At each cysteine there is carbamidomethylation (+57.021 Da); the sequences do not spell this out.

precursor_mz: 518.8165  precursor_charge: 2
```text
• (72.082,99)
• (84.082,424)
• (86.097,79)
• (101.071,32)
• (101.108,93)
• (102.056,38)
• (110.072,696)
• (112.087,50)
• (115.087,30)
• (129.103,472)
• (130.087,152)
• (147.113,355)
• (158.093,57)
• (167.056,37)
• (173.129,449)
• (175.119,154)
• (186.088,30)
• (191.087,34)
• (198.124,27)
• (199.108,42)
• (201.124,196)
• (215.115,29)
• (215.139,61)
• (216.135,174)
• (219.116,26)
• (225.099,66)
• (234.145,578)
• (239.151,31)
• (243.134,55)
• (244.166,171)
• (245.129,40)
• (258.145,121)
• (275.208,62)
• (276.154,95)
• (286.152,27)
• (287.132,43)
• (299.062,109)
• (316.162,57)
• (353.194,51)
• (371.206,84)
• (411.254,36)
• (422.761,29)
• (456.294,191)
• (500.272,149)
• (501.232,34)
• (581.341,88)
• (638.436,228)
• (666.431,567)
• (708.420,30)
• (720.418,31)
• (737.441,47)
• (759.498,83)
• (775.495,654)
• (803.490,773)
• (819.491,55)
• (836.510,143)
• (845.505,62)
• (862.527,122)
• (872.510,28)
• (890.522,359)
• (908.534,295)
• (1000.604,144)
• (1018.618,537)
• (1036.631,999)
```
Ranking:
* SLVRPLHSK (prob. 0.99)
Mods: none
Backbone bonds with an ion: 6 of 8
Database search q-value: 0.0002
Precursor neutral mass: 1035.618 Da
Order not fixed by the main ion series: S1-L2, P5-L6
Peak labels: 72.08 [imm. V] | 84.08 [imm. K-NH3] | 86.10 [imm. L/I] | 101.11 [imm. K] | 110.07 [imm. H] | 112.09 [imm. R-NH3] | 129.10 [y1-H2O] | 130.09 [y1-NH3] | 147.11 [y1] | 173.13 [a2] | 201.12 [b2] | 216.14 [y2-H2O] | 225.10 [internal HS] | 234.15 [y2] | 353.19 [y3-H2O] | 371.21 [y3] | 456.29 [b4] | 581.34 [y5] | 638.44 [a6] | 666.43 [b6] | 720.42 [y6-NH3] | 737.44 [y6] | 775.50 [a7] | 803.49 [b7] | 819.49 [y7-NH3] | 836.51 [y7] | 862.53 [a8] | 872.51 [b8-H2O] | 890.52 [b8] | 1036.63 [precursor]

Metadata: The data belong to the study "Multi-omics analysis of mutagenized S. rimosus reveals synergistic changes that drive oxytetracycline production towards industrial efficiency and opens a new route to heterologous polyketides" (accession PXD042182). Organism of origin: Streptomyces rimosus subsp. rimosus. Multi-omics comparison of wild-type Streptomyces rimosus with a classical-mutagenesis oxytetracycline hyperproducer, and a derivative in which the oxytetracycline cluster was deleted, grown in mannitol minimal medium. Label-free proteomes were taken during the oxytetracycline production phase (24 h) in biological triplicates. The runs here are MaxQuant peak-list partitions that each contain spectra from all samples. Experimental condition: material: cells. Enzymatic digestion was performed using trypsin. Data were collected on Q Exactive HF. Fragments with a clear isotope pattern were recalculated as singly charged ions.